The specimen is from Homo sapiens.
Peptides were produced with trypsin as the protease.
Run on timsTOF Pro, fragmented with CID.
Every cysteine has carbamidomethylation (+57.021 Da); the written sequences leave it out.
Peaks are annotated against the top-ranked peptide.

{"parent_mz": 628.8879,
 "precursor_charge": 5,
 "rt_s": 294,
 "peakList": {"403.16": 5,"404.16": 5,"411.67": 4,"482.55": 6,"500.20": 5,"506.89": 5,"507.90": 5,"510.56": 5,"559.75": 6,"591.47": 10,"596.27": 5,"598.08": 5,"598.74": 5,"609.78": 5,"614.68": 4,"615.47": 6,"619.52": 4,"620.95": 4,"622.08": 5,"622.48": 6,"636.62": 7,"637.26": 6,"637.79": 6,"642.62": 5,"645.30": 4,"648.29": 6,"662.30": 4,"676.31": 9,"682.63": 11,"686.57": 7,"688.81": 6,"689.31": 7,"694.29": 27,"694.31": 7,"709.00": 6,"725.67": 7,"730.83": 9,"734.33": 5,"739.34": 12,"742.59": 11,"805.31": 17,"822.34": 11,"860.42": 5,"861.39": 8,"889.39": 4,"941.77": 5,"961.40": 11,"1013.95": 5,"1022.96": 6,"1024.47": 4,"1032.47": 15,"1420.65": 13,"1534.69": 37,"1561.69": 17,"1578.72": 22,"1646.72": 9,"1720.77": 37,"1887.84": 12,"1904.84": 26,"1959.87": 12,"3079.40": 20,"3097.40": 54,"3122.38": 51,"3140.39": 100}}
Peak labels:
860.42: y7+
1022.96: y18++
676.31: b6+
1887.84: b18-NH3+
Proposed peptides:
* ACLSLMTAM(ox)VTQGPEAARDVCSHFDLNK isolated at M+2 - 0.20
* ACLSLM(ox)TAMVTQGPEAARDVCSHFDLNK isolated at M+2 - 0.05
* other - 0.75
The doubt is over which residue is modified.
Measured neutral mass: 3139.403 Da (M+2 peak)